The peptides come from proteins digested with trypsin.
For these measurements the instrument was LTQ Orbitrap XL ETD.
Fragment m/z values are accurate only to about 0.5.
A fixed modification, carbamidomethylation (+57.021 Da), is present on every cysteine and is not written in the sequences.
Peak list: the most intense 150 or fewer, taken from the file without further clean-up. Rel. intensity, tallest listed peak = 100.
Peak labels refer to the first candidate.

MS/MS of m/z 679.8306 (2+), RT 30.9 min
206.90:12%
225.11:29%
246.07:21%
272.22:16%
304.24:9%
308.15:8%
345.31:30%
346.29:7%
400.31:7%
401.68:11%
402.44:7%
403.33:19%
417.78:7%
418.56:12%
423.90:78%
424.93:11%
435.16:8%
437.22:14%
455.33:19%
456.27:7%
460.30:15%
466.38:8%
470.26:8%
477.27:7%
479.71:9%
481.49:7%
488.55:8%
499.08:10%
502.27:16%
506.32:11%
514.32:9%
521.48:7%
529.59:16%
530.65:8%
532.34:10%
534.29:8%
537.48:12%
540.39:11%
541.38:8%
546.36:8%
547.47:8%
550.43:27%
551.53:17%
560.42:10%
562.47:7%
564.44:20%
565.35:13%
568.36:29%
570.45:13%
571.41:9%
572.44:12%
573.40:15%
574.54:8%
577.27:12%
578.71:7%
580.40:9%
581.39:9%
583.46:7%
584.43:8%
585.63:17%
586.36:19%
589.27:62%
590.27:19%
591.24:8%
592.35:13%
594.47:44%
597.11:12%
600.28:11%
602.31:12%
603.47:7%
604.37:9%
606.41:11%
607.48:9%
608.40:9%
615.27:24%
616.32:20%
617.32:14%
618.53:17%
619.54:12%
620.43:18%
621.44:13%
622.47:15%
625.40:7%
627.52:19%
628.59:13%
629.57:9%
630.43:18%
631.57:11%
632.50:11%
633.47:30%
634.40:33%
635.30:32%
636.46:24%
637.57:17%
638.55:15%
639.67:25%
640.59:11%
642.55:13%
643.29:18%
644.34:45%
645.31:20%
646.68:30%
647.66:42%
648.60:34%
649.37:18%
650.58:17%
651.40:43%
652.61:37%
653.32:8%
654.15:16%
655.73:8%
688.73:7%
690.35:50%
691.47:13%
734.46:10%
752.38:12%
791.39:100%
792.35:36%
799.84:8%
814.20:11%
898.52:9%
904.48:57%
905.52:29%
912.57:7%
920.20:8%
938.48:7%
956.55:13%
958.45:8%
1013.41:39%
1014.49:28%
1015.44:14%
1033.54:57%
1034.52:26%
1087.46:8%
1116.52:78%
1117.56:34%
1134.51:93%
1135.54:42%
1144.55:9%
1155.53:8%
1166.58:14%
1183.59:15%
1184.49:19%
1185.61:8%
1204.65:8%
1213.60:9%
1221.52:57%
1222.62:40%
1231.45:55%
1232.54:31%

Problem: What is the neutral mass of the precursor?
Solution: 1357.647 Da, which is the difference m/z − 1.00728 multiplied by 2.

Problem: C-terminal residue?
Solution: R (arginine).

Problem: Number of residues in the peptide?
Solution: The peptide is 12 residues long.

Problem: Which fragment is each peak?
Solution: 791.39 [y7], 1134.51 [y10], 589.27 [y5], 1033.54 [y9], 904.48 [y8], 1221.52 [y11], 690.35 [y6], 1135.54 [y10 M+1], 1222.62 [y11 M+1], 792.35 [y7 M+1], 225.11 [b2], 568.36 [b5], 905.52 [y8 M+1], 1034.52 [y9 M+1], 403.33 [y3], 590.27 [y5 M+1], 1184.49 [b11], 455.33 [b4], 1166.58 [b11-H2O], 437.22 [b4-H2O], 691.47 [y6 M+1], 752.38 [b7-H2O], 532.34 [y4], 1185.61 [b11 M+1], 1204.65 [y11-NH3], 308.15 [b3-H2O], 938.48 [b9-H2O], 456.27 [b4 M+1]

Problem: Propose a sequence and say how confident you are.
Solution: HSTELTTGEIDR (prob. 0.99)